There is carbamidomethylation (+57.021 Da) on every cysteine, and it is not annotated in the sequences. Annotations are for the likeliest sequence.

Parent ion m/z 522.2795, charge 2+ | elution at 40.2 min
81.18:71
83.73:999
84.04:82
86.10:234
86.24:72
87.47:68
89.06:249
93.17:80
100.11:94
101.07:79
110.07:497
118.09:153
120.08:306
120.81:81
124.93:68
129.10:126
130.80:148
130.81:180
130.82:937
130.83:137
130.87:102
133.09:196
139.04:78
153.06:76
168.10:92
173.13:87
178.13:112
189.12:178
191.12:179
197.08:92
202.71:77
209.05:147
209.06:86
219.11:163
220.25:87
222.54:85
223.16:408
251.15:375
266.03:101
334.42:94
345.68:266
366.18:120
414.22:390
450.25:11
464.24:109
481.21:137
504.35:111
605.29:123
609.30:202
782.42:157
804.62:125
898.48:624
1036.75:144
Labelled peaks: 110.07 is imm(H), 223.16 is a2+, 251.15 is b2+, 120.08 is imm(F), 345.68 is b6-H2O++, 86.10 is imm(L/I), 609.30 is b5+, 189.12 is y2+, 118.09 is y1+, 481.21 is b4+, 366.18 is b3+
What it could be:
1. HIDDKVFAV [99%]
Modified residues: none
Monoisotopic mass: 1042.5447 Da
Precursor error: -0.3 ppm
Explained intensity: 29%
Neutral mass: 1042.544 Da
Order not shown by the fragments: H1-I2, V6-F7

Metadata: The origin of the sample is Homo sapiens. The study profiles MHC class I-presented peptides of human induced pluripotent stem cells to find pluripotency-associated peptides that could serve as shared tumor-specific antigens. Three iPSC lines were analysed either untreated or after interferon gamma treatment to raise MHC-I levels, each in two technical injections. Sample details: strain: hiPSC22; material: cells; treatment: untreated; extract: MHC class I immunoprecipitation (W6/32). Enzyme: none (no digestion step). Analysis was carried out on Q Exactive HF.